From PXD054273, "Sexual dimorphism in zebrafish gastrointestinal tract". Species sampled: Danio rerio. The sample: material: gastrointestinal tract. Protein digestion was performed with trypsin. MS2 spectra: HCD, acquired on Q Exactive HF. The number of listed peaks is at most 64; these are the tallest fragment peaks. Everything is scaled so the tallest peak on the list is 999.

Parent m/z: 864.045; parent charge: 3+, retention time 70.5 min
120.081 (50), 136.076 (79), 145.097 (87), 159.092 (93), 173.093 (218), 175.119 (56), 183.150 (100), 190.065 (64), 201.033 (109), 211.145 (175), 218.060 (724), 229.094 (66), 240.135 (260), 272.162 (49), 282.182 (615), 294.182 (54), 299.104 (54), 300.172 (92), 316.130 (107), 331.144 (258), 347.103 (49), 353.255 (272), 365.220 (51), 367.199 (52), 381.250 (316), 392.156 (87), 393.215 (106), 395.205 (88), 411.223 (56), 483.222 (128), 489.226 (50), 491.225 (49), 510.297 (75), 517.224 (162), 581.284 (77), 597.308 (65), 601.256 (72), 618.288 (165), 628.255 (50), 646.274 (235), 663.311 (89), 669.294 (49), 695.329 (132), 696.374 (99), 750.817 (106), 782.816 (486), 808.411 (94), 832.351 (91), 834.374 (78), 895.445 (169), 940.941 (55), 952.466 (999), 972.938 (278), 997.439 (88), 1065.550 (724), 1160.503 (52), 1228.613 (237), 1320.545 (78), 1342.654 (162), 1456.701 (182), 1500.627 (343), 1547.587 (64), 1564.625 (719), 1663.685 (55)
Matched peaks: 367.199 is y(3)+ +GYK, 834.374 is y(7)+, 997.439 is y(8)+ +Y, 1160.503 is y(9)+ +Y, 1320.545 is y(10)+ +C[+57.0215], 1564.625 is y(12)+ +PM[+15.9949], 782.816 is y(12)++, 1663.685 is y(13)+ +V, 832.351 is y(13)++, 972.938 is y(16)++ +PLA, 218.060 is b(2)+ +GC[+57.0215], 331.144 is b(3)+ +I, 517.224 is b(4)+ +W, 1500.627 is y(12)-CH4SO+, 1547.587 is y(12)-NH3+, 750.817 is y(12)-CH4SO++, 940.941 is y(16)-CH4SO++, 628.255 is b(5)-H2O+, 190.065 is a(2)+, 489.226 is a(4)+, 282.182 is internal-PLA, 381.250 is internal-PLAV, 411.223 is internal-EPLA, 136.076 is imm Y, 159.092 is imm W
Potential peptides:
#1 GC[+57.0215]IWEPLAVPM[+15.9949]C[+57.0215]YYSENHGYK (firm)
Molecular formula: C116H164N28O34S3 | Cleavages seen: 11 of 20 | Protein's organism: Danio rerio | Residues the ladder does not order: G1-C2, P6-A8, P10-M11, S15-H18, G19-K21
Probable second peptide in the scan: TAVNNYIGSLNWGYR [z=2] - 173.093 is b(2)+, 175.119 is y(1)+, 272.162 is b(3)+, 395.205 is y(3)+, 581.284 is y(4)+, 663.311 is b(6)+, 695.329 is y(5)+, 808.411 is y(6)+, 895.445 is y(7)+, 952.466 is y(8)+, 1065.550 is y(9)+, 1228.613 is y(10)+, 1342.654 is y(11)+, 1456.701 is y(12)+